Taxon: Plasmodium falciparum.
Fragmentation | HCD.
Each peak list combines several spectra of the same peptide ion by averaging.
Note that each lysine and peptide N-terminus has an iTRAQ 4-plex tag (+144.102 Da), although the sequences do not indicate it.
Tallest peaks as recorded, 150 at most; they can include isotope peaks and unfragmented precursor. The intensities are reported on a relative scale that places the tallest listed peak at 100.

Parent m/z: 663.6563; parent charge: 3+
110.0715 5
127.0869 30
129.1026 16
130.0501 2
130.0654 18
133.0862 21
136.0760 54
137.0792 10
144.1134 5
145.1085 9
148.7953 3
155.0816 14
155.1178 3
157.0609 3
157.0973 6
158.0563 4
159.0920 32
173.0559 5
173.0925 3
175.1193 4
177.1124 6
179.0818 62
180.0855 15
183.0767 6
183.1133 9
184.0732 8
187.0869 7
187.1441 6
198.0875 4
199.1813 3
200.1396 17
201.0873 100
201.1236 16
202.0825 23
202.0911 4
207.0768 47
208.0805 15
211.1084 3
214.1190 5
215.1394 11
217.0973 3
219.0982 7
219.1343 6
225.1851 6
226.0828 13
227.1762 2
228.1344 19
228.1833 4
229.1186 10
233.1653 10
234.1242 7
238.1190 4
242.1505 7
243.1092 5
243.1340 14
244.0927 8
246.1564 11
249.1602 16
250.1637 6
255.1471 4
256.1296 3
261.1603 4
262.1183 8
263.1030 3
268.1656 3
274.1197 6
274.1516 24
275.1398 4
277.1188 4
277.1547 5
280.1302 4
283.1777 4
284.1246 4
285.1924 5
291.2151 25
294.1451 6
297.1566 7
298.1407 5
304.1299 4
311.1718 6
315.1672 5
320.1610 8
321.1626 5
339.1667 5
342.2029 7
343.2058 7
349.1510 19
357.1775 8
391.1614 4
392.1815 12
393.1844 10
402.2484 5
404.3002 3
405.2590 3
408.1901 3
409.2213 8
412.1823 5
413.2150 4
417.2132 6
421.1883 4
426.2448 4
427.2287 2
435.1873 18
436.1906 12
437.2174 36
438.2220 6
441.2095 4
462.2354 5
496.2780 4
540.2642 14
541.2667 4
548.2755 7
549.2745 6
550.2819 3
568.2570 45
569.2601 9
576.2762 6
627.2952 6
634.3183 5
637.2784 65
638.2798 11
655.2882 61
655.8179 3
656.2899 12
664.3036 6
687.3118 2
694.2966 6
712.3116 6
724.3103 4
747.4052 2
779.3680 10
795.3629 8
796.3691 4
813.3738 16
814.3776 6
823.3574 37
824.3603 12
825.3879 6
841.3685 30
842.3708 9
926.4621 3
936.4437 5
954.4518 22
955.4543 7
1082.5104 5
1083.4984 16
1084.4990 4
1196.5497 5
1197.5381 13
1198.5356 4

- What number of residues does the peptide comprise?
  A total of 15 residues.

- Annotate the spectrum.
  136.0760 = immonium Y; 137.0792 = immonium Y 13C; 145.1085 = tag ion; 159.0920 = immonium W; 183.1133 = int(IS-H2O); 184.0732 = int(SN-H2O); 200.1396 = int(NI-CO); 201.0873 = y2-H2O; 201.1236 = int(IS); 202.0825 = int(SN); 202.0911 = y2-H2O 13C; 215.1394 = int(IE-CO); 219.0982 = y2; 228.1344 = int(NI); 233.1653 = int(FI-CO); 234.1242 = int(NF-CO); 242.1505 = int(LQ); 243.1092 = int(QN); 243.1340 = int(IE); 246.1564 = a1; 261.1603 = int(FI); 262.1183 = int(NF); 274.1197 = int(SW); 274.1516 = b1; 297.1566 = int(NIS-H2O); 315.1672 = int(NIS); 349.1510 = int(SNF); 409.2213 = a2; 437.2174 = b2; 438.2220 = b2 13C; 462.2354 = int(ISNF); 540.2642 = a3; 541.2667 = a3 13C; 568.2570 = b3; 569.2601 = b3 13C; 627.2952 = a4; 637.2784 = b4-H2O; 638.2798 = b4-H2O 13C; 655.2882 = b4; 656.2899 = b4 13C; 813.3738 = a5; 814.3776 = a5 13C; 823.3574 = b5-H2O; 824.3603 = b5-H2O 13C; 841.3685 = b5; 842.3708 = b5 13C; 926.4621 = a6; 936.4437 = b6-H2O; 954.4518 = b6; 955.4543 = b6 13C; 1082.5104 = b7; 1196.5497 = b8

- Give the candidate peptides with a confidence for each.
  EYMSWLQNISNFIEA
Est. probability: 99%
Other candidates: none close

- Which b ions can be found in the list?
  b1, b2, b3, b4, b5, b6, b7 and b8.

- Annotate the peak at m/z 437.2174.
  Ion b2 is the peak at m/z 437.2174: the first 2 residues (EY), charge 1+.

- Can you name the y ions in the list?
  y2.